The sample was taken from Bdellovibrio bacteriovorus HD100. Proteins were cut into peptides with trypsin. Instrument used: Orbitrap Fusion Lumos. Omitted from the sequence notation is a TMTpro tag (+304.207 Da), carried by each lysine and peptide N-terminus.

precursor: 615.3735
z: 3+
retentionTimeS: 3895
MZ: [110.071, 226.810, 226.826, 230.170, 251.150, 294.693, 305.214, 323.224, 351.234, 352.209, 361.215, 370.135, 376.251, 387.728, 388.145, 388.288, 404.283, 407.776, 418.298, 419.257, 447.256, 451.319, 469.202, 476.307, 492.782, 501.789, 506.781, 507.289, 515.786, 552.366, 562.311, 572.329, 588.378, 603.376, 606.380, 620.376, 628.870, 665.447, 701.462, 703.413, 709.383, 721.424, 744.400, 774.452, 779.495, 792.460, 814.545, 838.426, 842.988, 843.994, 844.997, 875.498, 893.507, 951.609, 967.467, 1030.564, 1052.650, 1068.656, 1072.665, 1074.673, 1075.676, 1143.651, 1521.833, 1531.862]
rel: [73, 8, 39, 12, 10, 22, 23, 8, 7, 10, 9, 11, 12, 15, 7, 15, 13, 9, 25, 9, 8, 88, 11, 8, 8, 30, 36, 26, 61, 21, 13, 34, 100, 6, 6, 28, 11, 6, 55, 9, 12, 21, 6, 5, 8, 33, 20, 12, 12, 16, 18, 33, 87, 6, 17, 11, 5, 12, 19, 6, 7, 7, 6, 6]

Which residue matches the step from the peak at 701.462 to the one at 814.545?
gap=113.083; residue=leucine or isoleucine (L/I); residue mass=113.084

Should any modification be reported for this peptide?
No modification to report.

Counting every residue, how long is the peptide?
It contains 11 residues.

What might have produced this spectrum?
* AMITATHLLHK (confidence 0.99)

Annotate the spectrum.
{"y1": 451.319, "y2": 588.378, "y2++": 294.693, "y3": 701.462, "y3++": 351.234, "y4": 814.545, "y4++": 407.776, "y5": 951.609, "y5++": 476.307, "y6": 1052.650, "b1": 376.251, "b2": 507.289, "b3": 620.376, "b4": 721.424, "b5": 792.460, "b6": 893.507, "b7": 1030.564, "b7++": 515.786, "b8": 1143.651, "b8++": 572.329, "b9++": 628.870, "b4-H2O": 703.413, "b5-H2O": 774.452, "b6-H2O": 875.498, "b7-H2O++": 506.781, "internal-HL": 251.150, "imm. H": 110.071, "cleaved tag": 305.214}

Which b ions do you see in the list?
b1, b2, b3, b4, b5, b6, b7, b8 and b9.

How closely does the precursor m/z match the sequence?
Expected m/z 615.3739; deviation -0.7 ppm.

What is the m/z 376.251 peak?
It is b1 at m/z 376.251: the first residue (A), charge 1+.